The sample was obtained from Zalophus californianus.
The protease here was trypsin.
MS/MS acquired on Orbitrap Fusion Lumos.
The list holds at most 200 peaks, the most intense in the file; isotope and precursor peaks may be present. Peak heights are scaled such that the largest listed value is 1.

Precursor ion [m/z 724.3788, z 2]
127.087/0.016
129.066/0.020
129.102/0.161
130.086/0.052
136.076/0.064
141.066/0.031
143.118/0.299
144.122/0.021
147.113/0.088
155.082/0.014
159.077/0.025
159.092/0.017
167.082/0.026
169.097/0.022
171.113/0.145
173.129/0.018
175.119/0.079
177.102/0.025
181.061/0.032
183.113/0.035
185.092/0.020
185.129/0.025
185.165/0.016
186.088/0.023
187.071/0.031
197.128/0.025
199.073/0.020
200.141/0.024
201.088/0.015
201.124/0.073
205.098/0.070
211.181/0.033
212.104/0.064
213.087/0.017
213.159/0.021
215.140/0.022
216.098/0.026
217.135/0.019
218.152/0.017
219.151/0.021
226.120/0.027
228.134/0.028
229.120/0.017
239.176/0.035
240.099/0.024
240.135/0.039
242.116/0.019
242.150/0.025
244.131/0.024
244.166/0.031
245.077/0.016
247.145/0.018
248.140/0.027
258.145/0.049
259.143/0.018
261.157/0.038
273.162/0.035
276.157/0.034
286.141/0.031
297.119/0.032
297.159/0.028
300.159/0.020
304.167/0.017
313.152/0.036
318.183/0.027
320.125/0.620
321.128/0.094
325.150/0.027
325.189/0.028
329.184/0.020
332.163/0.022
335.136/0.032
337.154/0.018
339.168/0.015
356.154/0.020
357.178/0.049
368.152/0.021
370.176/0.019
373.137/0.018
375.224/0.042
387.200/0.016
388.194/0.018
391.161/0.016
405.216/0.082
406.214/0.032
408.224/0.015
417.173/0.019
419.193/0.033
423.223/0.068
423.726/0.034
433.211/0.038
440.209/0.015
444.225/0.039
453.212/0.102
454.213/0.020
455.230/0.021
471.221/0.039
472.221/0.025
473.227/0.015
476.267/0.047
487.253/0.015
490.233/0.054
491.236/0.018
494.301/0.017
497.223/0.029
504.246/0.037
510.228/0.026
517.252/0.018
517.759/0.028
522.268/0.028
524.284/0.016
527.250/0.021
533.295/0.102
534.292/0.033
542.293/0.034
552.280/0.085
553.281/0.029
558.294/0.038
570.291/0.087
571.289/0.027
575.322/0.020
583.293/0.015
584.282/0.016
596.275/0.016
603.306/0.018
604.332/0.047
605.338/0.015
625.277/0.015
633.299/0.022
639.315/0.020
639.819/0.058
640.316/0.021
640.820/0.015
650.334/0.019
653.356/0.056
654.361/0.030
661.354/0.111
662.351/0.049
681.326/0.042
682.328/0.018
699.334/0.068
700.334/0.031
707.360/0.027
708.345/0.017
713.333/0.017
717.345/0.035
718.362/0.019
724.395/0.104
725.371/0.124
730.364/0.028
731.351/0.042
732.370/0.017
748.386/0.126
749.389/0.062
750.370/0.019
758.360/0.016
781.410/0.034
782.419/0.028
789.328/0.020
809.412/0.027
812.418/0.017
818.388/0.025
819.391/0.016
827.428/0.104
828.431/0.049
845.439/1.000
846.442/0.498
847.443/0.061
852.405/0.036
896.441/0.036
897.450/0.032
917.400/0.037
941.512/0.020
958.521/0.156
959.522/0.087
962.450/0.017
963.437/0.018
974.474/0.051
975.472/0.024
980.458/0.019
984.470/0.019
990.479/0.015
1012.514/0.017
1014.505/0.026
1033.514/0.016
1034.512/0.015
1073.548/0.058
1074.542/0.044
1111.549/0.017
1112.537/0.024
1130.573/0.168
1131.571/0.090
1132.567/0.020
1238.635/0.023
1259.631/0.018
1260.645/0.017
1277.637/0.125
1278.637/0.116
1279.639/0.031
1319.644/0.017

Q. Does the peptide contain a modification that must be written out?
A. Modifications to report: none.

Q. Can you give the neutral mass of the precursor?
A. First m/z − 1.00728, then × 2: 1446.743 Da.

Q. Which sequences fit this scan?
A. AVFGDLPSGAGTVEK - high, 99%

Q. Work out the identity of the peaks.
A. 845.439 is y_9, 320.125 is internal FGD, 846.442 is y_9 iso1, 143.118 is a_2, 1130.573 is y_12, 129.102 is y_1-H2O, 958.521 is y_10, 171.113 is b_2, 748.386 is y_8, 1277.637 is y_13, 1278.637 is y_13 iso1, 661.354 is y_7, 827.428 is y_9-H2O, 533.295 is y_5, 321.128 is internal FGD iso1, 1131.571 is y_12 iso1, 147.113 is y_1, 959.522 is y_10 iso1, 201.124 is internal TV, 205.098 is internal FG, 423.223 is y_9(2+), 749.389 is y_8 iso1, 847.443 is y_9 iso2, 1073.548 is y_11, 490.233 is b_5, 130.086 is y_1-NH3, 828.431 is y_9-H2O iso1, 662.351 is y_7 iso1, 258.145 is y_2-H2O, 604.332 is y_6, 375.224 is y_3, 471.221 is internal PSGAGT, 433.211 is internal FGDL, 313.152 is internal PSGA, 183.113 is internal TV-H2O, 276.157 is y_2, 423.726 is y_9(2+) iso1, 419.193 is internal VFGD, 286.141 is internal GDL, 141.066 is internal GT-H2O, 1279.639 is y_13 iso2, 318.183 is b_3, 216.098 is internal SGA, 167.082 is internal PS-H2O, 159.077 is internal GT, 472.221 is internal PSGAGT iso1, 177.102 is internal FG-CO, 186.088 is internal GAG, 219.151 is internal VF-CO, 144.122 is a_2 iso1, 129.066 is internal GA, 185.092 is internal PS, 329.184 is internal AGTV, 1132.567 is y_12 iso2, 370.176 is internal PSGAG, 242.116 is internal PSG, 491.236 is b_5 iso1, 173.129 is internal TV-CO, 1259.631 is y_13-H2O, 247.145 is internal VF, 229.120 is internal DL, 1260.645 is y_13-H2O iso1, 304.167 is internal VFG, 473.227 is internal PSGAGT iso2, 605.338 is y_6 iso1

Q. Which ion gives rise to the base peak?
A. The ion observed at m/z 845.439 is y_9. It represents the last 9 residues (PSGAGTVEK), charge 1+.

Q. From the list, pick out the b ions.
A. b2, b3 and b5.